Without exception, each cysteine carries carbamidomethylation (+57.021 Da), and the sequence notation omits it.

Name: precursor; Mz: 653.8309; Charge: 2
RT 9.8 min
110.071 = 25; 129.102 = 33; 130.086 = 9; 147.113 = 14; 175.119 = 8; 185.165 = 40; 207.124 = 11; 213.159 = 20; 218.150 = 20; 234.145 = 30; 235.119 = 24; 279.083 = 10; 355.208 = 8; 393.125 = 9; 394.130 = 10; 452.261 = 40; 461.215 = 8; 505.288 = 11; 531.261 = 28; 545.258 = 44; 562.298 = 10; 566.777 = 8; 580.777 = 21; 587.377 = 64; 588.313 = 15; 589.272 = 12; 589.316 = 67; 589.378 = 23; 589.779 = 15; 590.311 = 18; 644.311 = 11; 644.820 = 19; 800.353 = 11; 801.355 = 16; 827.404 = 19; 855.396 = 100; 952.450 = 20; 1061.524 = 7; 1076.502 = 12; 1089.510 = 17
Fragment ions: 110.07 [immonium H], 129.10 [y1-H2O], 130.09 [y1-NH3], 147.11 [y1], 218.15 [y2], 355.21 [y3], 452.26 [y4], 545.26 [b9++], 580.78 [b10++], 644.82 [prec-H2O++], 827.40 [a7], 855.40 [b7], 952.45 [b8], 1089.51 [b9]
Proposed sequence: YRAYATEPHAK
Conf.: 75%
Next best: another sequence or form (25%)

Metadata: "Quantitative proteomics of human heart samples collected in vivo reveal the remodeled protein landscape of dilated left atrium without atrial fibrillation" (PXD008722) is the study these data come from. Sample: Homo sapiens. Recorded for this sample: material: right atrium biopsy; clinical group: mitral valve regurgitation; fraction: 11. The proteins had been digested by trypsin. The spectra come from Q Exactive, and fragmentation was by HCD.